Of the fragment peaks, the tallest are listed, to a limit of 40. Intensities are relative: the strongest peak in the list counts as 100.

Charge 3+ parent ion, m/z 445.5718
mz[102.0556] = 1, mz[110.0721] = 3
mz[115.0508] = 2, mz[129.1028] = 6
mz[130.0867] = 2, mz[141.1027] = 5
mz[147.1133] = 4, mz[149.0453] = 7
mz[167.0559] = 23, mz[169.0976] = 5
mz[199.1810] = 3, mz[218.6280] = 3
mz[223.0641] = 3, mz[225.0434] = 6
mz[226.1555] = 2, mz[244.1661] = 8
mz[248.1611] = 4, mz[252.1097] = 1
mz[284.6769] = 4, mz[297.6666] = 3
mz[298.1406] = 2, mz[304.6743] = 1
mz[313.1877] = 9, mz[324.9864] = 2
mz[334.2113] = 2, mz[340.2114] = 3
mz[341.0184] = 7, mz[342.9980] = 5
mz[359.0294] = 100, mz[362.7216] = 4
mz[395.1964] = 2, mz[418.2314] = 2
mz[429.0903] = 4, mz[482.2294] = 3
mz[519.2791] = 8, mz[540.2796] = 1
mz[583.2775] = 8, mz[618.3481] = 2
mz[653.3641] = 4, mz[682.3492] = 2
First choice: PAEK(gg)LVTSM(ox)TK
Match probability: 0.99
Modifications: a diglycine remnant of ubiquitin on K4 and oxidation on M9 | Calculated mass: 1333.6912 Da | Bonds covered: 9 of 10 | Protein match: Laminin subunit beta-3 (LAMB3, Q13751) | Protein positions: 1024-1034 | Species: Homo sapiens | Residues the ladder does not order: P1-A2
Assigned peaks: imm(E) = 102.0556, y1-H2O = 129.1028, y1-NH3 = 130.0867, a2 = 141.1027, y1 = 147.1133, b2 = 169.0976, y2 = 248.1611, b3 = 298.1406, y3 = 395.1964, y4-CH4SO = 418.2314, y4 = 482.2294, y5-CH4SO = 519.2791, b4 = 540.2796, y5 = 583.2775, y6-CH4SO = 618.3481, b5 = 653.3641, y6 = 682.3492

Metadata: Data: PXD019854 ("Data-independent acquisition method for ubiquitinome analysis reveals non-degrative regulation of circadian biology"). Organism(s): Homo sapiens. Recorded for this sample: strain: U2OS; material: cells; treatment: MG132 (proteasome inhibitor); dose: 10 µM; time: 4 h; medium: DMEM with 10% fetal bovine serum; extract: diGly (K-ε-GG) antibody enrichment; fraction: pool P2. The digest was prepared with trypsin. The fragmentation method was HCD, and the measurements were made on Q Exactive.